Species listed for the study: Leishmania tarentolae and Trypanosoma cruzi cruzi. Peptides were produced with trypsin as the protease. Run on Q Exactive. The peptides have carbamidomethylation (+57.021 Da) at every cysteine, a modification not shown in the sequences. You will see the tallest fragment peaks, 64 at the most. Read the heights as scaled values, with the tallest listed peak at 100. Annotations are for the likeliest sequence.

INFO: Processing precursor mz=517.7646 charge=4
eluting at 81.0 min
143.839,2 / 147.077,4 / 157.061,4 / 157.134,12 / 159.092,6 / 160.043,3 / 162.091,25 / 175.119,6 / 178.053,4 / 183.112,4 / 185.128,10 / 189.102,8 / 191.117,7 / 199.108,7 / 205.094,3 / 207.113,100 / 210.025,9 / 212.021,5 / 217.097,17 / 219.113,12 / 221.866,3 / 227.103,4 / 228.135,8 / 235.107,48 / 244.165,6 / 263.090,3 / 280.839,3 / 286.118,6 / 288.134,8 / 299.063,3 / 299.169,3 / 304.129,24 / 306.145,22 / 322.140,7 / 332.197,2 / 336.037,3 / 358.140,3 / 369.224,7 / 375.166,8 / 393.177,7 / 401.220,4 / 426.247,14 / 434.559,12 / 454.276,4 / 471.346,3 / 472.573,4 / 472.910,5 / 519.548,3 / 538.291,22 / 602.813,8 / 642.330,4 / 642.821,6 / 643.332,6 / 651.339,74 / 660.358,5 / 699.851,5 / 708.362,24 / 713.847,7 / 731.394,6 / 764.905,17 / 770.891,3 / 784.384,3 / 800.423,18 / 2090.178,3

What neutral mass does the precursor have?
Using (m/z − 1.00728) × 4, the mass is 2067.029 Da.

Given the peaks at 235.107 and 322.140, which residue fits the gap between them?
The residue matching the gap of 87.033 is serine (S), residue mass 87.032.

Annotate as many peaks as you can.
internal-AL-28 157.134
y(1) 175.119
internal-AL 185.128
internal-FA-28 191.117
internal-PE-28 199.108
a(2) 207.113
b(2)-18 217.097
internal-FA 219.113
internal-PE 227.103
internal-LN 228.135
b(2) 235.107
internal-SFA-18 288.134
internal-ALN 299.169
b(3)-18 304.129
internal-SFA 306.145
b(3) 322.140
internal-FAL 332.197
y(3) 369.224
internal-SSFA 393.177
y(4) 426.247
y(12)^3+ 434.559
y(13)^3+ 472.573
y(13)^3+ isotope 472.910
y(10)^2+ 538.291
y(11)^2+ 602.813
y(12)-18^2+ 642.330
y(12)-17^2+ 642.821
y(6)-17 643.332
y(12)^2+ 651.339
y(6) 660.358
y(13)-17^2+ 699.851
y(13)^2+ 708.362
y(7) 731.394
y(14)^2+ 764.905
y(15)^2+ 800.423

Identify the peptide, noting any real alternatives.
FSSFALNPETSRAPHGPPR, 99%

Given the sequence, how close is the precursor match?
The calculated m/z is 517.7644, so the error is +0.3 ppm.

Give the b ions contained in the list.
b2 and b3.

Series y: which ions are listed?
y1, y3, y4, y6, y7, y10, y11, y12, y13, y14 and y15.